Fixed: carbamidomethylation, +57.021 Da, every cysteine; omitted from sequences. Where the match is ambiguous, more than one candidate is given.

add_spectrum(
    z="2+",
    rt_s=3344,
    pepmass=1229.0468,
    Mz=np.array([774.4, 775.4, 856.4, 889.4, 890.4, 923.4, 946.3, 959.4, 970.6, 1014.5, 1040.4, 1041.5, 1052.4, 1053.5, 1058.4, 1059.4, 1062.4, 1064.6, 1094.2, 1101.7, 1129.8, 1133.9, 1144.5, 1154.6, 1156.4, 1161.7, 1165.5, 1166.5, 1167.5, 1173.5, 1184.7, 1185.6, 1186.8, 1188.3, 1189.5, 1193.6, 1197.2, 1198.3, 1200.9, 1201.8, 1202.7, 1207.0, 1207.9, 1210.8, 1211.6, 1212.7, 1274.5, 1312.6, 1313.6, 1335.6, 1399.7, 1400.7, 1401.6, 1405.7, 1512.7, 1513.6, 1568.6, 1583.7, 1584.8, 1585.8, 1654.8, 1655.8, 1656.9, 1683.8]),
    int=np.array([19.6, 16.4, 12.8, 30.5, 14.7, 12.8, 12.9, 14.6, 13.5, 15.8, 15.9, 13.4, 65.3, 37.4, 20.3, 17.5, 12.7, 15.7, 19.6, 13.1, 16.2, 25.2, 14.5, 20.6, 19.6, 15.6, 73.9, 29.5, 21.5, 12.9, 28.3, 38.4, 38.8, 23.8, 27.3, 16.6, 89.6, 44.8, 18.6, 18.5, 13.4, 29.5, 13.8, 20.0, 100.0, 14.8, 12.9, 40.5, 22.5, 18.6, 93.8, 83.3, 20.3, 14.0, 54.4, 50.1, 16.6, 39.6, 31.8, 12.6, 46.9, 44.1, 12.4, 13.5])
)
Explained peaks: y6 (774.4) | y7 (889.4) | y7 isotope (890.4) | b11-H2O (1040.4) | y8 (1052.4) | y8 isotope (1053.5) | b11 (1058.4) | y9 (1165.5) | y9 isotope (1166.5) | b13-H2O (1274.5) | y10 (1312.6) | y10 isotope (1313.6) | y11 (1399.7) | y11 isotope (1400.7) | b14 (1405.7) | y12 (1512.7) | y12 isotope (1513.6) | b15 (1568.6) | y13 (1583.7) | y13 isotope (1584.8) | y14 (1654.8) | y14 isotope (1655.8) | b16 (1683.8)
Suggested sequence: VN[+0.9840]GDDDSVAALSFLYDYYM[+15.9949]GPK
Match confidence: 0.75

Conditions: Sample details: run type: standard; material: synthetic tryptic peptide pool. The measurements used Orbitrap Fusion ETD as the mass spectrometer and CID for fragmentation. Low-resolution MS/MS; allow 0.5 m/z on fragment masses. The sample consists of synthetic peptides.